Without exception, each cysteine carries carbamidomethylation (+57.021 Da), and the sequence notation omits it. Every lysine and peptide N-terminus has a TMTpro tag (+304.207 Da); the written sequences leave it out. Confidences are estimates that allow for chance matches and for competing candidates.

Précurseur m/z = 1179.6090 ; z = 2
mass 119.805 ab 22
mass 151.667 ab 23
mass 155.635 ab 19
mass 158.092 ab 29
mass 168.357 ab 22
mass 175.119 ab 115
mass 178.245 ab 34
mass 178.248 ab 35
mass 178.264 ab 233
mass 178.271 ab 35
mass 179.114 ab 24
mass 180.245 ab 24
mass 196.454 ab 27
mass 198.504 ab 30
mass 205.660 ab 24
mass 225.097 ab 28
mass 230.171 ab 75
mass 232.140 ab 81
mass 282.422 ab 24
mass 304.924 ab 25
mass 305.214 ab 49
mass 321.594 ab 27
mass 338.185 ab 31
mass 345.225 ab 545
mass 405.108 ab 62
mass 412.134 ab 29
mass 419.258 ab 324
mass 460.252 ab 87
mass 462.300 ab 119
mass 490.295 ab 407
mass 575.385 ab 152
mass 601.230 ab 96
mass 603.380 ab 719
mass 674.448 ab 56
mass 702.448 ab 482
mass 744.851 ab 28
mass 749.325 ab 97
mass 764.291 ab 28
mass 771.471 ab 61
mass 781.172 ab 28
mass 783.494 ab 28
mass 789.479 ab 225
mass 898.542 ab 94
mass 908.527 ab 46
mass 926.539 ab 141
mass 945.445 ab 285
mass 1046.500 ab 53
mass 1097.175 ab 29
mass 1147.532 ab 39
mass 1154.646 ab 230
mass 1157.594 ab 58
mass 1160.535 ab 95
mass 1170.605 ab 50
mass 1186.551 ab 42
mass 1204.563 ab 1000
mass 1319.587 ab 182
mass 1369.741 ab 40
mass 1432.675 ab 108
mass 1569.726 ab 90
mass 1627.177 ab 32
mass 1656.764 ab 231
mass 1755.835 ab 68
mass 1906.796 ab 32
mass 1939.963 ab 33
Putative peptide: NALVSHLDGTTPVCEDIGR (confidence 0.99)
Modified residues: only the fixed ones
Molecular formula: C93[13C]7H165N27[15N]2O34S
Calculated monoisotopic mass: 2357.1970 Da
Intensity explained: 85%
Cleavages seen: 16 of 18
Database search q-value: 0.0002
From protein: Cytochrome b-c1 complex subunit 1, mitochondrial (Uqcrc1, Q9CZ13)
Protein's organism: Mus musculus
Observed mass: 2357.203 Da
What each peak is:
158.09: y1-NH3+
175.12: y1+
225.10: int SH
232.14: y2+
305.21: whole tag
338.19: int SHL
345.23: y3+
405.11: int CED
419.26: b1+
460.25: y4+
462.30: a2+
490.30: b2+
575.39: a3+
601.23: int PVCED
603.38: b3+
674.45: a4+
702.45: b4+
749.33: y6+
771.47: b5-H2O+
789.48: b5+
898.54: a6+
908.53: b6-H2O+
926.54: b6+
945.45: y8+
1046.50: y9+
1147.53: y10+
1154.65: b8+
1170.61: p-H2O++
1186.55: y11-H2O+
1204.56: y11+
1319.59: y12+
1432.68: y13+
1569.73: y14+
1656.76: y15+
1755.84: y16+
1939.96: y18+

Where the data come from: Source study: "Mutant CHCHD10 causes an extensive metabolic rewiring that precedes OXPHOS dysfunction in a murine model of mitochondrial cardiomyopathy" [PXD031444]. Sample: Mus musculus. Recorded for this sample: material: heart. Digestion protease: trypsin. Precursors were fragmented using HCD; instrument: Orbitrap Fusion Lumos.